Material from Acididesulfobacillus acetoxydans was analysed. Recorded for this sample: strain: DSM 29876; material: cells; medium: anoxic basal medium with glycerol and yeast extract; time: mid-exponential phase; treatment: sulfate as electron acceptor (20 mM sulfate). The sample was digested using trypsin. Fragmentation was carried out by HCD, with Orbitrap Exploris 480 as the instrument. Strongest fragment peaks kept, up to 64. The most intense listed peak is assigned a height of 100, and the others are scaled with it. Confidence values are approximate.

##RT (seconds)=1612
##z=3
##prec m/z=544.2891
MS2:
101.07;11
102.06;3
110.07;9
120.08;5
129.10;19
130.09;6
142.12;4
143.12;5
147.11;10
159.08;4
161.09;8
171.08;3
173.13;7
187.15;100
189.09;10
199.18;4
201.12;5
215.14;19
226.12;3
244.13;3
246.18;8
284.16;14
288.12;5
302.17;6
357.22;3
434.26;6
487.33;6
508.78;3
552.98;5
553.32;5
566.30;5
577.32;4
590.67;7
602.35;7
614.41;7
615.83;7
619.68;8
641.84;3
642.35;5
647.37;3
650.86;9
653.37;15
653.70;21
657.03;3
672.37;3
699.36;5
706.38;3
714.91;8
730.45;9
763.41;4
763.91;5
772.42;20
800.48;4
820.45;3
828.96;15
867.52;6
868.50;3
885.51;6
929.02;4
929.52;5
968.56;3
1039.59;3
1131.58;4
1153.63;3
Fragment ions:
y(5) 614.41
y(6) +W 800.48
y(8)++ +TD 508.78
y(9) +D 1131.58
y(9)++ 566.30
y(10)++ +V 615.83
y(11)++ +L 672.37
b(2) +TG 159.08
b(3) +E 288.12
Imm-E 102.06
Top hit: TGELVDTDWPKLTR
Estimated confidence: 0.90
Other candidates: nothing close
Calculated mass: 1629.8362 Da; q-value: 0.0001; Protein: Replicative DNA helicase (DEACI_0411, A0A8S0VVM0); Taxon: Acididesulfobacillus acetoxydans; Neutral mass: 1629.845 Da; Order not fixed by the main ion series: T1-G2, T7-D8, P10-R14
Further peaks fit a co-eluting peptide: TLTSLIDKFNATHKDIQVK/4 at m/z 543.81, with y(1) 147.11, b(2) 215.14, y(2) 246.18, y(4) 487.33, y(5) 602.35, y(6) 730.45, y(8) 968.56, y(9) 1039.59